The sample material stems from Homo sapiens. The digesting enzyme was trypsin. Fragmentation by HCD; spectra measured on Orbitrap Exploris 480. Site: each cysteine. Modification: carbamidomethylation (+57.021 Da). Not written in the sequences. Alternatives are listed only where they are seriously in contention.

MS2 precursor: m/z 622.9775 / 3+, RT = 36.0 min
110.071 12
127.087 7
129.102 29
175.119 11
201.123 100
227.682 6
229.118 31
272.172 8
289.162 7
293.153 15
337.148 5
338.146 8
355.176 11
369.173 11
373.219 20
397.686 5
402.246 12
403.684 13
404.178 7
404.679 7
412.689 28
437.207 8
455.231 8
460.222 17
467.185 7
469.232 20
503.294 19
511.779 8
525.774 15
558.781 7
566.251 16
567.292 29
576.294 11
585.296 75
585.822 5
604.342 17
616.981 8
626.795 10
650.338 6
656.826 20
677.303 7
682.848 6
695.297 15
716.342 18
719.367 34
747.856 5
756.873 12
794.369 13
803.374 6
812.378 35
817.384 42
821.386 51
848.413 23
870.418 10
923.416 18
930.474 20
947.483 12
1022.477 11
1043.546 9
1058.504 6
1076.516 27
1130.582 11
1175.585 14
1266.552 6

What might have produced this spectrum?
KMENPHSLLTMPDTPR
Estimated probability: 99%

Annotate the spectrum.
110.071 immonium H | 175.119 y1 | 272.172 y2 | 293.153 y5++ | 369.173 b6++ | 373.219 y3 | 403.684 b7-H2O++ | 404.178 b7-NH3++ | 412.689 b7++ | 460.222 b8-H2O++ | 469.232 b8++ | 525.774 b9++ | 567.292 y5-H2O | 576.294 b10++ | 585.296 y5 | 616.981 precursor-H2O+++ | 682.848 y12++ | 716.342 y6 | 747.856 b13++ | 817.384 y7 | 930.474 y8 | 1043.546 y9 | 1130.582 y10

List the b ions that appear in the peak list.
b6, b7, b8, b9, b10 and b13.

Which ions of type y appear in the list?
y1, y2, y3, y5, y6, y7, y8, y9, y10 and y12.

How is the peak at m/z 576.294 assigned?
m/z 576.294 is b10++: the first 10 residues (KMENPHSLLT), charge 2+.

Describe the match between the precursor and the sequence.
The error is -1.1 ppm, given a calculated m/z of 622.9782.